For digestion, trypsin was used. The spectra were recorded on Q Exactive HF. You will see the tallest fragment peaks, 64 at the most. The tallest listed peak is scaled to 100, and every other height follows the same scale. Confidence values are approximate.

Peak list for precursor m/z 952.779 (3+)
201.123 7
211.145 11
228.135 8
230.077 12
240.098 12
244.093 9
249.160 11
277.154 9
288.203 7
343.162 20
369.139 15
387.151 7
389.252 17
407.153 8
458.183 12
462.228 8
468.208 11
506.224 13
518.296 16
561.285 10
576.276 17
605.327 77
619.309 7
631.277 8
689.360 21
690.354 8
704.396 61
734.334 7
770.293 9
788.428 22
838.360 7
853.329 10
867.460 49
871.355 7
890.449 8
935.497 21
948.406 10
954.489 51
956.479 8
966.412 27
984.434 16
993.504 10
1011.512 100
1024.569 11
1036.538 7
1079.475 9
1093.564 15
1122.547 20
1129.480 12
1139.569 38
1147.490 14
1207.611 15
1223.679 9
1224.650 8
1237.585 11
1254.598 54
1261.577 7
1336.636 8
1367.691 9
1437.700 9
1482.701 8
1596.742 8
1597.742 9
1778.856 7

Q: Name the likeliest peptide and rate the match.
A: AGYDSFETLYINDLDQGSYVSETIR - very high

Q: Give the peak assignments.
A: {"228.135": "internal-IN", "230.077": "internal-ND", "244.093": "internal-DQ", "249.160": "internal-LY-CO", "277.154": "internal-LY", "288.203": "y(2)", "343.162": "internal-IND", "389.252": "y(3)", "407.153": "b(4)", "506.224": "internal-YIND", "518.296": "y(4)", "561.285": "y(10)-H2O^2", "605.327": "y(5)", "704.396": "y(6)", "770.293": "b(7)", "853.329": "b(8)-H2O", "867.460": "y(7)", "871.355": "b(8)", "954.489": "y(8)", "966.412": "b(9)-H2O", "984.434": "b(9)", "993.504": "y(17)^2", "1011.512": "y(9)", "1122.547": "y(10)-NH3", "1129.480": "b(10)-H2O", "1139.569": "y(10)", "1147.490": "b(10)", "1237.585": "y(11)-NH3", "1254.598": "y(11)", "1367.691": "y(12)", "1482.701": "y(13)", "1596.742": "y(14)", "1597.742": "y(14) iso1"}

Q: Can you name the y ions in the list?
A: y2, y3, y4, y5, y6, y7, y8, y9, y10, y11, y12, y13, y14 and y17.

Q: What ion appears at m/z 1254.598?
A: You are looking at y(11) at m/z 1254.598, which corresponds to the last 11 residues (DQGSYVSETIR), charge 1+.